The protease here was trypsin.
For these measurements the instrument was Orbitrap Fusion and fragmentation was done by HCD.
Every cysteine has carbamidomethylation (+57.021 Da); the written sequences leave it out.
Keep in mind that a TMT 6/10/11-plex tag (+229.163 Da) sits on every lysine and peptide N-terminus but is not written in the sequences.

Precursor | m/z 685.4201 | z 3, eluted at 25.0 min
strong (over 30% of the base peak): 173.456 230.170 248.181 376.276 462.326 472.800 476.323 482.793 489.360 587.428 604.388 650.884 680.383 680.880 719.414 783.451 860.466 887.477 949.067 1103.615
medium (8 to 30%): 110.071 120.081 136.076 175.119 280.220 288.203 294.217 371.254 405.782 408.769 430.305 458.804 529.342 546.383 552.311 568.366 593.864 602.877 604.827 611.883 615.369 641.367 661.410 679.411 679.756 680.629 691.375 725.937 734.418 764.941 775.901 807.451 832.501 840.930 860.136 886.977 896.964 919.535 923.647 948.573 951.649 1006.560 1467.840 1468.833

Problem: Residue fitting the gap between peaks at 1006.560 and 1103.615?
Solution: The two peaks differ by 97.055; this matches proline (P), residue mass 97.053.

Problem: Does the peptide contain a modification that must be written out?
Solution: No, nothing to report.

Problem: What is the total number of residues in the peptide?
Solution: 13 amino acid residues.

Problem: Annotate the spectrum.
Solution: {"y1": 376.276, "y2": 489.360, "y3": 604.388, "y4": 719.414, "y5": 832.501, "y6": 919.535, "y7": 1006.560, "y8": 1103.615, "y8++": 552.311, "y12++": 734.418, "b1": 587.428, "b1++": 294.217, "b3++": 371.254, "b5++": 476.323, "b7++": 568.366, "b8++": 611.883, "b10++": 725.937, "b11++": 783.451, "b8-H2O++": 602.877, "precursor-H2O+++": 679.411, "whole tag": 230.170}

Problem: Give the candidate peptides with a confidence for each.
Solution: KPGPLPSSLDDLK 99%